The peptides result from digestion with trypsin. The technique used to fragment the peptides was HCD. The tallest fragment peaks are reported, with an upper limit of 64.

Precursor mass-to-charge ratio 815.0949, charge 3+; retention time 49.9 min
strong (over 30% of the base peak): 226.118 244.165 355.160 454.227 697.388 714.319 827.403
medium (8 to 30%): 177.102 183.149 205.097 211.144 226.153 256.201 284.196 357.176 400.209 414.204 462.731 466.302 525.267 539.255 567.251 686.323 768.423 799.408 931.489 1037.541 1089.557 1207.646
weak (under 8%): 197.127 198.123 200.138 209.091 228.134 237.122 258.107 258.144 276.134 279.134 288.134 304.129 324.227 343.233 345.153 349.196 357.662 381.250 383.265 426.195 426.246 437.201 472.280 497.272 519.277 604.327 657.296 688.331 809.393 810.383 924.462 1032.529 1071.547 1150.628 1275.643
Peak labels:
244.165  y2 +PK
343.233  y3 +V
472.280  y4 +E
697.388  y6 +PQ
349.196  y6++
768.423  y7 +A
931.489  y8 +Y
1032.529  y9 +T
1089.557  y10 +G
258.144  b2 +[Carbamidomethyl]-LS
567.251  b5 +DGH
714.319  b6 +F
357.662  b6++
827.403  b7 +I
414.204  b7++
924.462  b8 +P
462.731  b8++
1037.541  b9 +I
519.277  b9++
1150.628  b10 +L
1207.646  b11 +G
604.327  b11++
226.153  y2-H2O
1071.547  y10-H2O
1275.643  y12-H2O
355.160  b3-H2O
809.393  b7-H2O
539.255  a5
686.323  a6
799.408  a7
177.102  int GF-CO
183.149  int IP-CO
197.127  int VP
198.123  int PQ-CO
205.097  int GF
211.144  int IP
226.118  int PQ
258.107  int QE
284.196  int ILG
324.227  int IPI
357.176  int QEV
381.250  int PILG
426.195  int APQE
454.227  int PQEV
Match: [Carbamidomethyl]-LSDGHFIPILGFGTYAPQEVPK
Certainty: 70%
Next best: another sequence or form [30%]
Precursor neutral mass: 2442.263 Da